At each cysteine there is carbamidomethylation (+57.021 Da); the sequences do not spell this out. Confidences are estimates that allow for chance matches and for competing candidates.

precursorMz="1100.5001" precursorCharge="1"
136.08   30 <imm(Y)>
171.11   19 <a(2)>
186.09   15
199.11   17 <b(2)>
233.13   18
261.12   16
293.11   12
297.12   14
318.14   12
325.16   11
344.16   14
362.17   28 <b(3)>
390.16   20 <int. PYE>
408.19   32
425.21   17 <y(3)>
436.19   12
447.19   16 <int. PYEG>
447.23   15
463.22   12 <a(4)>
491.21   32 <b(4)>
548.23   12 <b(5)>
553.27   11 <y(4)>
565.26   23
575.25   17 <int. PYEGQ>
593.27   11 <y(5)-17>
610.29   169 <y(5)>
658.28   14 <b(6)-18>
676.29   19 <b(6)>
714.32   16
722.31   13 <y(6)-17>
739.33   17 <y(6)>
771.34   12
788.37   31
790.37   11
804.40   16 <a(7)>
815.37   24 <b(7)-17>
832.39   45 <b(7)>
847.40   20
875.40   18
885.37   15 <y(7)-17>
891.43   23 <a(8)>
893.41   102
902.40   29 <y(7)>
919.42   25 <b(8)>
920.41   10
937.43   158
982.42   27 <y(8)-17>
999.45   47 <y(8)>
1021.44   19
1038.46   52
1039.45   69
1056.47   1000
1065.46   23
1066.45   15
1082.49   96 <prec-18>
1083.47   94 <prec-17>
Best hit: TPYEGQRSY
Probability correct: 99%
PTMs: none | Formula: C48H69N13O17 | Intensity explained: 34% | Cleavages seen: 8 of 8 | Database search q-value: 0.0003 | Source protein: Regulator of nonsense transcripts 1 (UPF1, Q92900) | Precursor neutral mass: 1099.493 Da

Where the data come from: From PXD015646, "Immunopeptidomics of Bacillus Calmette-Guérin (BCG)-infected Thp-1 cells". Sample details: organism: Homo sapiens infected with Mycobacterium bovis BCG; strain: THP-1; material: macrophage-like cells (PMA-differentiated); treatment: infection with BCG-GFP; extract: HLA class I-bound peptides (W6/32 immunoprecipitation); fraction: pooled odd HPLC fractions. Sample preparation did not include digestion with a protease. The peptides were measured on Orbitrap Fusion Lumos.